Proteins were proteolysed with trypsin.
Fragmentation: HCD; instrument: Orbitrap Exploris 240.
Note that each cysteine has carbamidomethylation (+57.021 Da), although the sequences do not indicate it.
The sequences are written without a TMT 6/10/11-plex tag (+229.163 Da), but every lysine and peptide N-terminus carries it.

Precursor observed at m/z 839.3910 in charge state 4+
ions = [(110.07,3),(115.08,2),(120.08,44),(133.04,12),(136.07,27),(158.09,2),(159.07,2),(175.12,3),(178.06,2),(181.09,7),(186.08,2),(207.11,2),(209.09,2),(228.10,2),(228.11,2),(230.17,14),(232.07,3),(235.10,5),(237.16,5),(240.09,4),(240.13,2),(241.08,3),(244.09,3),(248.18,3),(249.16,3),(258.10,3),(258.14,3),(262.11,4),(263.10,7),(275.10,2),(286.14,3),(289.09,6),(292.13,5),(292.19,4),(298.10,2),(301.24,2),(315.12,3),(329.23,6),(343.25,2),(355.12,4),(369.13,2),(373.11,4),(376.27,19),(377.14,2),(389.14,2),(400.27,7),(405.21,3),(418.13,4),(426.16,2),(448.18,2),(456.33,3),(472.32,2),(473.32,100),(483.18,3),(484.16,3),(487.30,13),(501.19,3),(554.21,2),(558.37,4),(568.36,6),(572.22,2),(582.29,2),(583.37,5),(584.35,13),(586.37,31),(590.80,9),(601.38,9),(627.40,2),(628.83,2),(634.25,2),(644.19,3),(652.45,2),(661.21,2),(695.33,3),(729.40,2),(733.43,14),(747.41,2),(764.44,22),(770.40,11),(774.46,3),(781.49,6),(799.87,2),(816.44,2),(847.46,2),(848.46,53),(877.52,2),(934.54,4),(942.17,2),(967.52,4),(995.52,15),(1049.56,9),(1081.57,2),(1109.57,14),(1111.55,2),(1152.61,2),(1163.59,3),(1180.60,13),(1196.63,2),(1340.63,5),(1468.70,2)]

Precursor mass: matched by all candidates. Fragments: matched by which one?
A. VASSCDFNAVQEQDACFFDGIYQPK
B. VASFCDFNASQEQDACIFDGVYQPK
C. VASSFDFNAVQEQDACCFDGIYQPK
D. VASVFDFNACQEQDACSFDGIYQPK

Answer: D
b and y ions matched: 11 for A, 8 for B, 11 for C and 19 for D.

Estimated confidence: 99%
Labelled peaks:
473.32  y(2)
848.46  b(6)
120.08  imm. F
586.37  b(4)
136.07  imm. Y
764.44  y(4)
376.27  y(1)
995.52  b(7)
733.43  b(5)
230.17  intact tag
1109.57  b(8)
487.30  b(3)
584.35  y(3)-17
1180.60  b(9)
133.04  imm. C(cam)
1049.56  y(7)
601.38  y(3)
263.10  int. FD
400.27  b(2)
329.23  b(1)
568.36  b(4)-18
289.09  int. CQ
292.13  int. YQ
1340.63  b(10)
583.37  y(3)-18
237.16  y(2)^2
235.10  int. SF
240.09  int. QE-18
418.13  int. CQE
262.11  int. FN
558.37  a(4)
934.54  y(6)
967.52  a(7)
286.14  int. DGI
315.12  int. QDA
405.21  int. IYQ
258.10  int. QE
244.09  int. QD
258.14  int. ASV
501.19  int. QEQD
232.07  int. AC
877.52  y(5)
1081.57  a(8)
207.11  int. SF-28
1152.61  a(9)
1196.63  y(8)
377.14  int. DFN
301.24  a(1)
159.07  int. AS
158.09  int. NA-28
747.41  y(4)-17
186.08  int. NA
240.13  int. ASV-18
1468.70  b(11)
448.18  int. DFNA